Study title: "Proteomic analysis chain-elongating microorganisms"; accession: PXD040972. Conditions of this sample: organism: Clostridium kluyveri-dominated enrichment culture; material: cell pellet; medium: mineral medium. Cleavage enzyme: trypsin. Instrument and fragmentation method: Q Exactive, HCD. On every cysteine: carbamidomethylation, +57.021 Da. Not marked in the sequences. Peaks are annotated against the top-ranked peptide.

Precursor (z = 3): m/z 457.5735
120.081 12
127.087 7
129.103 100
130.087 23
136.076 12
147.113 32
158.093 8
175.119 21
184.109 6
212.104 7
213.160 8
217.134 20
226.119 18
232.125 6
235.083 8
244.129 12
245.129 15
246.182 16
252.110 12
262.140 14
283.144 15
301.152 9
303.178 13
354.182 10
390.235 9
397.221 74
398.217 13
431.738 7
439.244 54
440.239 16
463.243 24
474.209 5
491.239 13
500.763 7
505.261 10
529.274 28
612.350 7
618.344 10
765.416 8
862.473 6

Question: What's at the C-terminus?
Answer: Lysine (K)

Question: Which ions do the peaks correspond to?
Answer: 147.11 (y_1 +K), 262.14 (y_2 +D), 390.24 (y_3 +K), 505.26 (y_4 +D), 618.34 (y_5 +I), 765.42 (y_6 +F), 862.47 (y_7 +P), 431.74 (y_7++), 491.24 (b_8++), 129.10 (y_1-H2O), 130.09 (y_1-NH3), 244.13 (y_2-H2O), 354.18 (b_3-H2O), 120.08 (imm(F))

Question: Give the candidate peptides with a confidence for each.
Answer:
1. EKNHPFIDKDK, 99%

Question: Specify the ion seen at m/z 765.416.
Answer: The signal at m/z 765.416 corresponds to y_6, namely the last 6 residues (FIDKDK), charge 1+.

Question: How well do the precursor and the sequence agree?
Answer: The mass error is -0.3 ppm, as the calculated m/z is 457.5736.

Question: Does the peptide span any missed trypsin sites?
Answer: 2 left uncut: after K2 and K9.